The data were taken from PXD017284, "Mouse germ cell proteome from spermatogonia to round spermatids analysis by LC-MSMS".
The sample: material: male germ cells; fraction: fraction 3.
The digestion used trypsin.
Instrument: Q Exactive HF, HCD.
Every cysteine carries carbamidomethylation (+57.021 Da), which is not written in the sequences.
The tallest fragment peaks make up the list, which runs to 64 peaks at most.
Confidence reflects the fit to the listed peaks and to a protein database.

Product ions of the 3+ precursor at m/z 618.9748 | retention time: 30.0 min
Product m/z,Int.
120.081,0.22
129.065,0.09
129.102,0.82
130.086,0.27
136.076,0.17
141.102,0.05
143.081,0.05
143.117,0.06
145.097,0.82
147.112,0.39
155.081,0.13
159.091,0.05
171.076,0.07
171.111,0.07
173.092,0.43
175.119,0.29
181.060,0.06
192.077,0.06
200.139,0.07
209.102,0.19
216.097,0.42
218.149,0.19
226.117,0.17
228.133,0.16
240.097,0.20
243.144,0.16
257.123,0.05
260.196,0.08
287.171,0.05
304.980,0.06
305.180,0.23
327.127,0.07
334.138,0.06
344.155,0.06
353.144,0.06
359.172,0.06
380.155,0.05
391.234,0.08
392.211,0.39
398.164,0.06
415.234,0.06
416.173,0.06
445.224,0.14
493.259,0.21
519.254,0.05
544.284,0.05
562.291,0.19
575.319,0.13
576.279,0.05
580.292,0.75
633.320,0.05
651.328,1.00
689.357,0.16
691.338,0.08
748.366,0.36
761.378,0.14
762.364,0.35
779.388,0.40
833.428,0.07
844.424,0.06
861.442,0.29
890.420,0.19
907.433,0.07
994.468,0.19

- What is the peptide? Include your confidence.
  TANKFEGLSQQASTSSAK - near certain

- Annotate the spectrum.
  y(1)+ (147.112) | y(2)+ (218.149) | y(3)+ (305.180) | y(4)+ (392.211) | y(5)+ (493.259) | y(6)+ (580.292) | y(7)+ (651.328) | y(8)+ (779.388) | y(10)+ (994.468) | b(2)+ (173.092) | b(5)+ (562.291) | b(6)+ (691.338) | b(7)+ (748.366) | b(8)+ (861.442) | y(1)-H2O+ (129.102) | y(1)-NH3+ (130.086) | y(2)-H2O+ (200.139) | y(3)-H2O+ (287.171) | y(7)-H2O+ (633.320) | y(8)-H2O+ (761.378) | y(8)-NH3+ (762.364) | y(9)-NH3+ (890.420) | y(9)-H2O++ (445.224) | b(2)-H2O+ (155.081) | b(5)-H2O+ (544.284) | b(8)-NH3+ (844.424) | a(2)+ (145.097) | int. GL-CO (143.117) | int. GL (171.111) | int. SQ (216.097) | int. NK (243.144) | int. QQ (257.123) | int. FEG (334.138) | int. SQQ (344.155) | int. NKFE (519.254) | immonium F (120.081)

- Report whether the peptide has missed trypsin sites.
  n = 1; after K4.

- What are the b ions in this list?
  b2, b5, b6, b7 and b8.